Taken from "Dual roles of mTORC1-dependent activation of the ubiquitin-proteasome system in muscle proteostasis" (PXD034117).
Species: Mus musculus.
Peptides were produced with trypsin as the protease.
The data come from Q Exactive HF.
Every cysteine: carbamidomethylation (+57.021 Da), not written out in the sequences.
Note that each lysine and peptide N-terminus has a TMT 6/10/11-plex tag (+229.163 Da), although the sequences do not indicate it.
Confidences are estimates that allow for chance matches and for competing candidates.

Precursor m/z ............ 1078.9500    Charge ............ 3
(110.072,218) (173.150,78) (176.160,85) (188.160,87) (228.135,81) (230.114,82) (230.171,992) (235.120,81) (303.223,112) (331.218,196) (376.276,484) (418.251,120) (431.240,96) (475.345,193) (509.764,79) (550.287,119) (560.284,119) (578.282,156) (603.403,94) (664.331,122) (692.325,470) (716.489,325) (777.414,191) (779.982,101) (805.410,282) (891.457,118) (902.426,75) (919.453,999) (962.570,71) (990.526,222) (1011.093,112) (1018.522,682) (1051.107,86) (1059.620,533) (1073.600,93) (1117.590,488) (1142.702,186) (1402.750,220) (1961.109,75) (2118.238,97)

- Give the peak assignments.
  110.07 (immonium H) | 228.14 (NL internal) | 230.17 (cleaved tag) | 235.12 (PH internal) | 303.22 (a1) | 331.22 (b1) | 376.28 (y1) | 418.25 (b2) | 431.24 (VPPH internal) | 475.35 (y2) | 550.29 (a3) | 560.28 (PPHVE internal) | 578.28 (b3) | 603.40 (y3) | 664.33 (a4) | 692.33 (b4) | 716.49 (y4) | 777.41 (a5) | 779.98 (y11²⁺) | 805.41 (b5) | 891.46 (a6) | 902.43 (b6-NH3) | 919.45 (b6) | 962.57 (y14²⁺) | 990.53 (a7) | 1011.09 (y15²⁺) | 1018.52 (b7) | 1051.11 (y16-NH3²⁺) | 1059.62 (y16²⁺) | 1117.59 (b8) | 1142.70 (y8) | 2118.24 (y16)

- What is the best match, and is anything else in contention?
  TSCNLNVVPPHVEFLRPLTDLQVK
Assignment confidence: secure
Lower-ranked matches: n/a

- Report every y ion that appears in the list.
  y1, y2, y3, y4, y8, y11, y14, y15 and y16.

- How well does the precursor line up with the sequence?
  The theoretical value, m/z 1078.9406, yields a relative error of +8.7 ppm.

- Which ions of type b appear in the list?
  b1, b2, b3, b4, b5, b6, b7 and b8.

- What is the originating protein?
  Titin (Ttn, A2ASS6), residues 14152 to 14175.